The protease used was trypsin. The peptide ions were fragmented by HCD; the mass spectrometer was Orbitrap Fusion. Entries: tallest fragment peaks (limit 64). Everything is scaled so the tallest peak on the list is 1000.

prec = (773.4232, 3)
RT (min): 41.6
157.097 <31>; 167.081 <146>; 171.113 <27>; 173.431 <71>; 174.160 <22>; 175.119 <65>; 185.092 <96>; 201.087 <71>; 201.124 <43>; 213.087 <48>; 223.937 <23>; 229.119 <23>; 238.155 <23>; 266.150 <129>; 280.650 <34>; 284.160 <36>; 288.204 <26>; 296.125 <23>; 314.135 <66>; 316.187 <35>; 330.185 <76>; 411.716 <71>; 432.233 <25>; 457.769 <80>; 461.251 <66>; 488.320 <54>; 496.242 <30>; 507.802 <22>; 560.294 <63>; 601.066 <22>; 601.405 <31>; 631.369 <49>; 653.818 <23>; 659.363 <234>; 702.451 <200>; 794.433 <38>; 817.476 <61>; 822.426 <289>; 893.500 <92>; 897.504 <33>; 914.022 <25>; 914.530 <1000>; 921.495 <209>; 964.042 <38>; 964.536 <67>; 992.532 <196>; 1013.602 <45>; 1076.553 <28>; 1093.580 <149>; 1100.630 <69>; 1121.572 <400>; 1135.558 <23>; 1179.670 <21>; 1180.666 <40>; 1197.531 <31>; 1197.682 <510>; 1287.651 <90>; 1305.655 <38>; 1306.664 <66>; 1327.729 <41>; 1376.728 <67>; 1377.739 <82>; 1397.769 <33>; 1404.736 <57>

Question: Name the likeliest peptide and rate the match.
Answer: RFQQVYVAEPSVPDTISILR (prob. 99%)

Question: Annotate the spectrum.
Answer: int PS-28 (157.097), int PS-18 (167.081), int VA (171.113), y1 (175.119), int PS (185.092), int AE (201.087), int IS (201.124), int PD (213.087), int PSV-18 (266.150), b4^2 (280.650), int PSV (284.160), y2 (288.204), int EPS-18 (296.125), int EPS (314.135), b5^2 (330.185), b6^2 (411.716), b3 (432.233), y8^2 (457.769), b7^2 (461.251), y4 (488.320), int PSVPD (496.242), b4 (560.294), y5 (601.405), a5 (631.369), b5 (659.363), y6 (702.451), a6 (794.433), y7 (817.476), b6 (822.426), a7 (893.500), y8-17 (897.504), y8 (914.530), b7 (921.495), a8 (964.536), b8 (992.532), y9 (1013.602), a9 (1093.580), y10 (1100.630), b9 (1121.572), y11-18 (1179.670), y11-17 (1180.666), y11 (1197.682), b11-18 (1287.651), b11 (1305.655), a12 (1376.728), a12 13C (1377.739), y13 (1397.769), b12 (1404.736)

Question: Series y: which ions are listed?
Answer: y1, y2, y4, y5, y6, y7, y8, y9, y10, y11 and y13.

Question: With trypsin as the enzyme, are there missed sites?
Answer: 1 altogether: after R1.

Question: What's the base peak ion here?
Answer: The peak at m/z 914.530 is the ion y8, which here means the last 8 residues (PDTISILR), charge 1+.

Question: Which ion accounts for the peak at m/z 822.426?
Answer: The ion b6 accounts for m/z 822.426: the first 6 residues (RFQQVY), charge 1+.